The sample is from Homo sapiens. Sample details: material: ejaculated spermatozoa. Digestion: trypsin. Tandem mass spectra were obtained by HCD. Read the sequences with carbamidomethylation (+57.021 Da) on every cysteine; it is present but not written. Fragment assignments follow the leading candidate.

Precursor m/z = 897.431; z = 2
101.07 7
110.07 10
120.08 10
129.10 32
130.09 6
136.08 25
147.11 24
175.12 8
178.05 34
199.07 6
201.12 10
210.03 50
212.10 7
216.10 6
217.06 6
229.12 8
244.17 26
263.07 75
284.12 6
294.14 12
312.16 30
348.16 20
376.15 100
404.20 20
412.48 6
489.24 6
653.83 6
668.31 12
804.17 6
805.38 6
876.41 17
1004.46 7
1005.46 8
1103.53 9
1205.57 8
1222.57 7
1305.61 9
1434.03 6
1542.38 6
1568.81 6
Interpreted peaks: y1+ (147.11) | y2+ (244.17) | y3+ (404.20) | y5+ (668.31) | y7+ (876.41) | y8+ (1004.46) | y9+ (1103.53) | b2+ (263.07) | b3+ (376.15) | b4+ (489.24) | y1-H2O+ (129.10) | y1-NH3+ (130.09) | b2-CH4SO+ (199.07) | b3-CH4SO+ (312.16) | a3+ (348.16) | int TV (201.12) | int DL (229.12) | imm(Q) (101.07) | imm(H) (110.07) | imm(Y) (136.08) | y8+ 13C (1005.46)
Candidate peptides: {"M(ox)DLLTTVQAHYTCPK": "near certain, 99%"}
PTMs: oxidation on M1
Monoisotopic mass: 1792.8488 Da
Share of listed intensity explained: 69%
From protein: Stabilizer of axonemal microtubules 1 (SAXO1, Q8IYX7)
Position in protein: 301-315
Protein's organism: Homo sapiens
Neutral mass: 1792.847 Da